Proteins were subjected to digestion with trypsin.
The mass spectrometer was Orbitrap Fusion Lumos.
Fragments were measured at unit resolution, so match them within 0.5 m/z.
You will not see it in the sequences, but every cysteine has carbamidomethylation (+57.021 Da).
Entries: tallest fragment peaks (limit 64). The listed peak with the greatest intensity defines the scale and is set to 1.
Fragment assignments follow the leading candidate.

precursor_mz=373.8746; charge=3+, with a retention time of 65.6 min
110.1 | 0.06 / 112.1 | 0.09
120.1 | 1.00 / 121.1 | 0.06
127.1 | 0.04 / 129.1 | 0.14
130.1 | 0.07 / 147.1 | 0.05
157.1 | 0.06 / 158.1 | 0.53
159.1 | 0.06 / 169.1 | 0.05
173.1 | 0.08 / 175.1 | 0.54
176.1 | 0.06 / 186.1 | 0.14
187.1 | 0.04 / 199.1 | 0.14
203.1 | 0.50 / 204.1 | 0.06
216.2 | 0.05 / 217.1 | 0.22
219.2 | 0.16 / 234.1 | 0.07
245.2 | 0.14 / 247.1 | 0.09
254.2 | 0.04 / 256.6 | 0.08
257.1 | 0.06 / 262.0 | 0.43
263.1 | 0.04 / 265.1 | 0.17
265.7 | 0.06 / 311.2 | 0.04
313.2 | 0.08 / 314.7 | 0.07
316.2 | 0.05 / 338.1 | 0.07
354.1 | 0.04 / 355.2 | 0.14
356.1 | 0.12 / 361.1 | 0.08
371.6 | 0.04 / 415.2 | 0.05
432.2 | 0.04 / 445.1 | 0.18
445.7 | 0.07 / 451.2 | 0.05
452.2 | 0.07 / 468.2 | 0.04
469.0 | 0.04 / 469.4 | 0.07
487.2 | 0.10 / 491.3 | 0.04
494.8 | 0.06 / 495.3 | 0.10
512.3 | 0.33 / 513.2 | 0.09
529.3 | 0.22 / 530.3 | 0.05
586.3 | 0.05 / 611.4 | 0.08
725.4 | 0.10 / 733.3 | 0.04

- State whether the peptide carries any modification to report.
  Modifications to report: none.

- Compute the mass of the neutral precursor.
  The value is 1118.602 Da, the product of (m/z − 1.00728) and 3.

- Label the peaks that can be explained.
  120.1 F immonium
158.1 y(1)-NH3
175.1 y(1)
203.1 a(2)
247.1 b(4)^2
265.1 y(4)^2
313.2 y(2)-H2O
314.7 y(5)^2
432.2 y(3)
445.1 y(7)^2
495.3 y(8)^2
529.3 y(4)
530.3 y(4) isotope
611.4 y(5)-NH3
725.4 y(6)-NH3

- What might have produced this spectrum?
  MVFNVPTRR [almost certain, 99%]

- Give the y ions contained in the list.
  y1, y3, y4, y5, y7 and y8.

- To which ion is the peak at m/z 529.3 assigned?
  That's y(4) at m/z 529.3, in other words the last 4 residues (PTRR), charge 1+.

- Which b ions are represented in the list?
  b4.

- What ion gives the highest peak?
  The identity of the m/z 120.1 peak is F immonium: the immonium ion of phenylalanine.